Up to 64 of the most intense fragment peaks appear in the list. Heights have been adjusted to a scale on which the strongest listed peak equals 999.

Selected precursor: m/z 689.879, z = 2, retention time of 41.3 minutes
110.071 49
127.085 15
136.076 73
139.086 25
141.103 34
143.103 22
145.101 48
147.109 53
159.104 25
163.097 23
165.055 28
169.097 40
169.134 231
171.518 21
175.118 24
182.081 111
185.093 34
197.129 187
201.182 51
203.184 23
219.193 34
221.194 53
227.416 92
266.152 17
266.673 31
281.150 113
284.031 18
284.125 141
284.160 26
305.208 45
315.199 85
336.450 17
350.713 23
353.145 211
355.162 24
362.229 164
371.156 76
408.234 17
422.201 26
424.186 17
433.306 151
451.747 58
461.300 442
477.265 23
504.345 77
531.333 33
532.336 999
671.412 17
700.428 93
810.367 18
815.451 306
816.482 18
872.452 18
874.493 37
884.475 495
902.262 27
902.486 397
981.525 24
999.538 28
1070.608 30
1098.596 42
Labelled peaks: 182.081 = y1; 281.150 = y2; 477.265 = y4; 362.229 = b1; 461.300 = b2; 532.336 = b3; 700.428 = b5; 815.451 = b6; 902.486 = b7; 999.538 = b8; 1098.596 = b9; 884.475 = b7-H2O; 981.525 = b8-H2O; 433.306 = a2; 504.345 = a3; 874.493 = a7; 1070.608 = a9; 141.103 = int(AP-CO); 169.097 = int(AP); 169.134 = int(PV-CO); 185.093 = int(SP); 197.129 = int(PV); 284.125 = int(PAD); 284.160 = int(SPV); 371.156 = int(PADS); 136.076 = imm. Y
Call: [+304.2054]-GVAPADSPVVY - 99%
PTMs: an iTRAQ 8-plex tag on the N-terminus | Theoretical neutral mass: 1377.7447 Da | Matched intensity: 77% | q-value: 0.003 | Precursor neutral mass: 1377.743 Da | Termini: one end was not made by the enzyme | Stretches of unproven order: P4-A5

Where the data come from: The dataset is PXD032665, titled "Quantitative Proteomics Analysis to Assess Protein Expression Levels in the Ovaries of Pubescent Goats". The sample was obtained from Capra hircus. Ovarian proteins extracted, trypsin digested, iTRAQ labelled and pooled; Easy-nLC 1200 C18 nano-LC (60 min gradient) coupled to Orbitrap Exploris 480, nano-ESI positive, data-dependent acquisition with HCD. Sample conditions: strain: Anhui white goat; material: ovary; itraq mix: prepubertal and pubertal ovaries. The peptides come from proteins digested with trypsin.